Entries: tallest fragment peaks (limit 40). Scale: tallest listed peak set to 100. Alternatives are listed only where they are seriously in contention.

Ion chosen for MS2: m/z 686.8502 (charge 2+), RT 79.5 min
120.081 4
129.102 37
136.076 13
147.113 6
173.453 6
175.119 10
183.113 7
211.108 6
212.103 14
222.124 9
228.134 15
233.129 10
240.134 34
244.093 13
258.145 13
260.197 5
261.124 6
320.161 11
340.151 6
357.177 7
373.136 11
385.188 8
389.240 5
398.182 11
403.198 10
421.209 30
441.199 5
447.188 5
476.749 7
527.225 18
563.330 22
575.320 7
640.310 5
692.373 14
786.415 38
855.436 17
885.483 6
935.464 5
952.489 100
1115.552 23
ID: EKYPYEGIFAR 0.99
Mods: none
Monoisotopic mass: 1371.6823 Da
Precursor mass error: +2.6 ppm
Explained intensity: 56%
Organism: Fusobacterium nucleatum
Observed mass: 1371.686 Da
Order not fixed by the main ion series: E1-K2, G7-A10
Ions assigned:
y1: 175.119
y5: 563.330
y6: 692.373
y7: 855.436
y8: 952.489
y8++: 476.749
y9: 1115.552
b2: 258.145
b3: 421.209
y8-NH3: 935.464
b2-H2O: 240.134
b3-H2O: 403.198
internal YP-CO: 233.129
internal YP: 261.124
internal PYEG: 447.188
Imm-F: 120.081
Imm-Y: 136.076
Apparently also in the isolation window: INEEVPNWELK [z=2] - y1 147.113, b2 228.134, y2 260.197, b3 357.177, y3 389.240, y4 575.320, y6 786.415, y7 885.483

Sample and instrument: The sample comes from Fusobacterium nucleatum subsp. nucleatum ATCC 23726. Gel band excision with in-gel trypsin digestion, or reduction/alkylation, acetone precipitation, Lys-C/trypsin digestion of total protein; nanoLC-MS/MS on Orbitrap Fusion ETD with EASY-nLC 1000; MaxQuant label-free quantification. Proteins were cut into peptides with trypsin. The instrument in this experiment was Orbitrap Fusion; ions were fragmented by HCD.